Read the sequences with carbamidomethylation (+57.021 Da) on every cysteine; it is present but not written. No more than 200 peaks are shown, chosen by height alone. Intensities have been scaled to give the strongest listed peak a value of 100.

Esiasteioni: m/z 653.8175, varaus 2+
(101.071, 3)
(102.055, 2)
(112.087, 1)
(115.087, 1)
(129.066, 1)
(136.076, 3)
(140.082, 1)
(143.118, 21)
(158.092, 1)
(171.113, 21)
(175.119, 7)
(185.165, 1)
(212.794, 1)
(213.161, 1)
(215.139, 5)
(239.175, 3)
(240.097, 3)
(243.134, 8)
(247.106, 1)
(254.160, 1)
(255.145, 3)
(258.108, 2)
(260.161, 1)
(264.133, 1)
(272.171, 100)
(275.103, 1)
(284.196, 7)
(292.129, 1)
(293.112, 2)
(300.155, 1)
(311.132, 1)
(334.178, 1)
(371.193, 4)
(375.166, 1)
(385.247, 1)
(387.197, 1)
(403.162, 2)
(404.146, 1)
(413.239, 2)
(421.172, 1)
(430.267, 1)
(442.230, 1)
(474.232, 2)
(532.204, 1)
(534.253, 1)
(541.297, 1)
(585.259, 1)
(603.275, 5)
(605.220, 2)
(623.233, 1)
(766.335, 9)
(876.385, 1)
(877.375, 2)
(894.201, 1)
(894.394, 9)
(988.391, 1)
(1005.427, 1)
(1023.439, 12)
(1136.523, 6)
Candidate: AVIEQYESDPR (confident, 99%)
Calculated monoisotopic mass: 1305.6201 Da
Mass error: +0.3 ppm
Intensity explained: 95%
Cleavages seen: 9 of 10
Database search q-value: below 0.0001
Neutral mass: 1305.620 Da
Order taken from the database: A1-V2
Matched peaks: [(272.171, "y2"), (171.113, "b2"), (143.118, "a2"), (1023.439, "y8"), (894.394, "y7"), (766.335, "y6"), (243.134, "internal IE"), (175.119, "y1"), (284.196, "b3"), (1136.523, "y9"), (215.139, "internal IE-CO"), (603.275, "y5"), (371.193, "internal IEQ"), (255.145, "y2-NH3"), (101.071, "immonium Q"), (240.097, "internal EQ-H2O"), (136.076, "immonium Y"), (474.232, "y4"), (413.239, "b4"), (258.108, "internal EQ"), (293.112, "internal YE"), (403.162, "internal EQY-H2O"), (877.375, "y7-NH3"), (102.055, "immonium E"), (876.385, "y7-H2O"), (254.160, "y2-H2O"), (185.165, "internal VI-CO"), (1005.427, "y8-H2O"), (213.161, "internal VI"), (541.297, "b5"), (585.259, "y5-H2O"), (158.092, "y1-NH3"), (421.172, "internal EQY"), (292.129, "internal QY"), (112.087, "immonium R-NH3"), (387.197, "y3"), (264.133, "internal QY-CO"), (385.247, "a4"), (275.103, "internal YE-H2O"), (534.253, "internal IEQY")]

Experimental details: Species sampled: Microbacterium sp. Recorded for this sample: strain: HG3. Digestion of the proteins employed trypsin. The data come from Q Exactive HF.